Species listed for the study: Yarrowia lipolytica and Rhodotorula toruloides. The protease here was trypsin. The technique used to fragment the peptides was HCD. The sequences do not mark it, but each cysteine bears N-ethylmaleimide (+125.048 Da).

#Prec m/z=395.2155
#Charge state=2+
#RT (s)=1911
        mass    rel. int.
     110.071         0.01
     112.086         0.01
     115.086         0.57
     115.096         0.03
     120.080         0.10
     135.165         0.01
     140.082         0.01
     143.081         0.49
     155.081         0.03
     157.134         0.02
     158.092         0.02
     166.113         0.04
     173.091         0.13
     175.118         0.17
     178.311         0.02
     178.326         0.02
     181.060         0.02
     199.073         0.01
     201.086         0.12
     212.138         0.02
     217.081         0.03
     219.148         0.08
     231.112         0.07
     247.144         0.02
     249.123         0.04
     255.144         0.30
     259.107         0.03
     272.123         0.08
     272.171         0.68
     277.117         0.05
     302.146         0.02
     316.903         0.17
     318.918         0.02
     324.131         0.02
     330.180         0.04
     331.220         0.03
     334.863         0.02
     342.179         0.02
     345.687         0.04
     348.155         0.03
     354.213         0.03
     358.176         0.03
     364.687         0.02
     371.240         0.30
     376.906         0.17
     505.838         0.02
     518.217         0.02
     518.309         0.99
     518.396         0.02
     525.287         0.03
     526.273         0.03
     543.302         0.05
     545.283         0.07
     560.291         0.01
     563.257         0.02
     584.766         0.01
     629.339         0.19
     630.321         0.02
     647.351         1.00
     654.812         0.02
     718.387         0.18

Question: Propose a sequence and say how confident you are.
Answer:
  AAEFVPR | almost certain, 99%

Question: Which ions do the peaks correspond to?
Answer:
Imm-R-NH3	112.086
a2	115.086
Imm-F	120.080
b2	143.081
y1-NH3	158.092
AE-CO internal	173.091
y1	175.118
AE internal	201.086
FV-CO internal	219.148
FV internal	247.144
EF-CO internal	249.123
y2-NH3	255.144
EF-H2O internal	259.107
b3	272.123
y2	272.171
EF internal	277.117
AEF internal	348.155
y3-NH3	354.213
y3	371.240
y4	518.309
y5-H2O	629.339
y5-NH3	630.321
y5	647.351
y6	718.387

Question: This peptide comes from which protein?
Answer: PAN2-PAN3 deadenylation complex subunit PAN3 (PAN3, A0A061BGX9, Rhodotorula toruloides), residues 107 to 113; the same sequence is also encoded elsewhere (other genes: 1).

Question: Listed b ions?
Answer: b2 and b3.